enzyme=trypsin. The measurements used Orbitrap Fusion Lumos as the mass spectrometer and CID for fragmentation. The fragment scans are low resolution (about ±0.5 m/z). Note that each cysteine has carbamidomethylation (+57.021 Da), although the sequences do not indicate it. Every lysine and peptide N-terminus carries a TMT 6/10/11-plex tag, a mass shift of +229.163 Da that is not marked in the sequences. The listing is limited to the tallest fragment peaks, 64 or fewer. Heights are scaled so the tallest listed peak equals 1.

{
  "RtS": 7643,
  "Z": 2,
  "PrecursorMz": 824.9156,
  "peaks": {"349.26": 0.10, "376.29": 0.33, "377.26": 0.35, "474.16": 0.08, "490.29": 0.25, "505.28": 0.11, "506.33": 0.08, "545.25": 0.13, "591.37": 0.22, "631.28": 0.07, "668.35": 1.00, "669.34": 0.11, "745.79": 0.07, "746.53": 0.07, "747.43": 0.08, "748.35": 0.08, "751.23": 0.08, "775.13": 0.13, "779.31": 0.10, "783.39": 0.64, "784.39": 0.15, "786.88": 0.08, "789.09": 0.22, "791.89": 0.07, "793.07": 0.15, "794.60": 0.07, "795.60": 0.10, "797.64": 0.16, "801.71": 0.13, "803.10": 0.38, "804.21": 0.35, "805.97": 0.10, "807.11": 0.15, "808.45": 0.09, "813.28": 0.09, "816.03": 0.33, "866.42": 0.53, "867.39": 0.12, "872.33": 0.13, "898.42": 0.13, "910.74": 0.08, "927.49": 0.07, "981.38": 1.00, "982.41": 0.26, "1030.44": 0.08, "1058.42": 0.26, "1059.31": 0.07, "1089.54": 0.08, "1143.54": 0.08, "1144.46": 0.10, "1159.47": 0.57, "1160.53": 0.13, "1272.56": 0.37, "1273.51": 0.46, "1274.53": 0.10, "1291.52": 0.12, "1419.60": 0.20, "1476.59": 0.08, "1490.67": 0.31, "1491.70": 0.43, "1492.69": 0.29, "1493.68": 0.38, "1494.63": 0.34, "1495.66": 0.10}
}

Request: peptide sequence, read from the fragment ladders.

The precursor sits at m/z 824.9156 with charge 2+, so the neutral mass is 1647.817 Da.

From the C-terminus, the y series, with water plus one proton (19.018) as its origin:
y1 376.29: +357.27 = K(+229.16)
y2 505.28: +128.99 = E
y3 668.35: +163.07 = Y
y4 783.39: +115.04 = D
y5 898.42: +115.03 = D
y6 1058.42: +160.00 = C(+57.02)
y7 1159.47: +101.05 = T
y8 1272.56: +113.09 = L/I
Spacing between the final y ion and MH+: 376.26 = F with the terminal +229.16

For the b series, read from the N-terminus and start from a proton (1.007):
b1 377.26: +376.25 = F with the terminal +229.16
b2 490.29: +113.03 = L/I
b3 591.37: +101.08 = T
b4 751.23: +159.86 = C(+57.02)
b5 866.42: +115.19 = D
b6 981.38: +114.96 = D
b7 1144.46: +163.08 = Y
b8 1273.51: +129.05 = E
Last b -> MH+ - H2O (whole peptide): 357.30 = K(+229.16)

The match is FLTCDDYEK (calculated mass 1647.822 Da). Caveat: nothing in these steps tells L from I.

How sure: secure, 99%
Fragment annotation: 376.29 (y1) | 505.28 (y2) | 668.35 (y3) | 783.39 (y4) | 898.42 (y5) | 1058.42 (y6) | 1159.47 (y7) | 1272.56 (y8) | 377.26 (b1) | 490.29 (b2) | 591.37 (b3) | 751.23 (b4) | 866.42 (b5) | 981.38 (b6) | 1144.46 (b7) | 1273.51 (b8) | 349.26 (a1) | 816.03 (parent-H2O(2+)) | 669.34 (y3 M+1) | 784.39 (y4 M+1) | 867.39 (b5 M+1) | 982.41 (b6 M+1) | 1059.31 (y6 M+1) | 1160.53 (y7 M+1) | 1274.53 (b8 M+1)